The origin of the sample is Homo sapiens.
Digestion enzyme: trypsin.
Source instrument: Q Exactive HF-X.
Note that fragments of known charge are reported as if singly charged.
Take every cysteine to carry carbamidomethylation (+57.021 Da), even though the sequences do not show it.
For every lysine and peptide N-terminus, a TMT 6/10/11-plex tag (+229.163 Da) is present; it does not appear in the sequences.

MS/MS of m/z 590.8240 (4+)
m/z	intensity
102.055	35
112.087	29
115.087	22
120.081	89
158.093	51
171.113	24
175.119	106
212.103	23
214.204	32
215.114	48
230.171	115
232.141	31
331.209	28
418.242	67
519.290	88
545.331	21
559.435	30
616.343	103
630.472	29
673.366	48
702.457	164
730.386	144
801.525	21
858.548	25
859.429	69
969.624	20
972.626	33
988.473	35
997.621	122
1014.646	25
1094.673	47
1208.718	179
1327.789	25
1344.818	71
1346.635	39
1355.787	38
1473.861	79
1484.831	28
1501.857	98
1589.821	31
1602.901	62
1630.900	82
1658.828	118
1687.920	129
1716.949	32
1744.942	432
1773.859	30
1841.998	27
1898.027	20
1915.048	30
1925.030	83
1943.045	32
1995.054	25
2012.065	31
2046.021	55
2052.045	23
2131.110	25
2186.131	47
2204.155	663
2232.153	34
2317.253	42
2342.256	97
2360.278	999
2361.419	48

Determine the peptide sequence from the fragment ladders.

The precursor at m/z 590.8240, charge 4+, has a neutral mass of 2359.267 Da.

Starting from water plus a proton (19.018), the y series reads from the C-terminus:
y1 175.119: +156.101 = R
y2 232.141: +57.022 = G
y3 331.209: +99.068 = V
y4 418.242: +87.033 = S
y5 519.290: +101.048 = T
y6 616.343: +97.053 = P
y7 673.366: +57.023 = G
y8 730.386: +57.020 = G
y9 859.429: +129.043 = E
y10 988.473: +129.044 = E
y? 1346.635: +358.162 = an open gap
y? 1658.828: +312.193 = possibly R + R
y? 1773.859: +115.031 = D
How far from the last y ion to MH+? 586.42 = K(+229.16) with the terminal +229.16

In the b series, reading runs from the N-terminus and begins at a proton (1.007):
b2 702.457: +701.450 = a gap consistent with D + K(+229.16), after taking off the terminal +229.16
b3 801.525: +99.068 = V
b4 858.548: +57.023 = G
b5 1014.646: +156.098 = R
b? 1501.857: +487.211 = an open gap
b? 1630.900: +129.043 = E
b? 1687.920: +57.020 = G
b? 1744.942: +57.022 = G
b? 1841.998: +97.056 = P
b? 1943.045: +101.047 = T

Together the steps give KDVGR[358.162]EEGGPTSVGR, with each open stretch written as its mass.

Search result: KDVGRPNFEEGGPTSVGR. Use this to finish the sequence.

PNF weighs 358.164, for the gap of 358.162.
Whole peptide: calculated 2359.265 Da, measured 2359.267.

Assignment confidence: very strong, 99%
Explained peaks: 102.055 immonium E, 112.087 immonium R-NH3, 120.081 immonium F, 158.093 y1-NH3, 175.119 y1, 212.103 PN internal, 215.114 y2-NH3, 230.171 whole tag, 232.141 y2, 331.209 y3, 418.242 y4, 519.290 y5, 559.435 a1, 616.343 y6, 673.366 y7, 702.457 b2, 730.386 y8, 801.525 b3, 858.548 b4, 859.429 y9, 988.473 y10, 997.621 b5-NH3, 1014.646 b5, 1094.673 b6-NH3, 1208.718 b7-NH3, 1346.635 y13, 1355.787 b8-NH3, 1473.861 a9, 1484.831 b9-NH3, 1501.857 b9, 1602.901 a10, 1630.900 b10, 1658.828 y16, 1687.920 b11, 1716.949 a12, 1744.942 b12, 1773.859 y17, 1841.998 b13, 1915.048 a14, 1925.030 b14-H2O, 1943.045 b14, 2012.065 b15-H2O, 2360.278 parent